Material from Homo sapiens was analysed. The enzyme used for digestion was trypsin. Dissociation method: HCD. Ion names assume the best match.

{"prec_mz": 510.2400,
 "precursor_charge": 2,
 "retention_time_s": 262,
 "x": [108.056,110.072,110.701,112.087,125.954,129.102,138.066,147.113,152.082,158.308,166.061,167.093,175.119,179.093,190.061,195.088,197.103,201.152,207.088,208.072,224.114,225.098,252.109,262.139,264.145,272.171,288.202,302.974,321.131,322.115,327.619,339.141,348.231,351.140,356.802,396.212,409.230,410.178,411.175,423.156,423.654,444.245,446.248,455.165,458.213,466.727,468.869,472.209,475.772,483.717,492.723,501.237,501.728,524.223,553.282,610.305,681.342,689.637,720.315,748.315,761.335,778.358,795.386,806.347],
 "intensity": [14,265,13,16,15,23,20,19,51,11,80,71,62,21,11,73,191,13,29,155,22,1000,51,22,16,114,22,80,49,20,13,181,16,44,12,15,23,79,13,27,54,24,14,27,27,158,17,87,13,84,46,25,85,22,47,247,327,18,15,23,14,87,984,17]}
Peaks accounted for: 175.12: y1 | 272.17: y2 | 409.23: y3 | 553.28: y5 | 610.31: y6 | 681.34: y7 | 795.39: y8 | 466.73: y9++ | 225.10: b2 | 339.14: b3 | 410.18: b4 | 524.22: b6 | 748.32: b8 | 778.36: y8-NH3 | 458.21: y9-NH3++ | 207.09: b2-H2O | 321.13: b3-H2O | 322.12: b3-NH3 | 197.10: a2 | 720.32: a8 | 501.24: precursor-H2O++ | 501.73: precursor-NH3++ | 224.11: int(HN-CO) | 252.11: int(HN) | 110.07: immonium H | 112.09: immonium R-NH3
Proposed peptide: SHNAGGSHPR
Confidence in the match: near certain, 99%
Mods: none
Elemental formula: C40H62N18O14
Precursor mass error: -3.8 ppm
Bond coverage: 9 of 9
From protein: Cartilage intermediate layer protein 2 (CILP2, Q8IUL8)
Taxon: Homo sapiens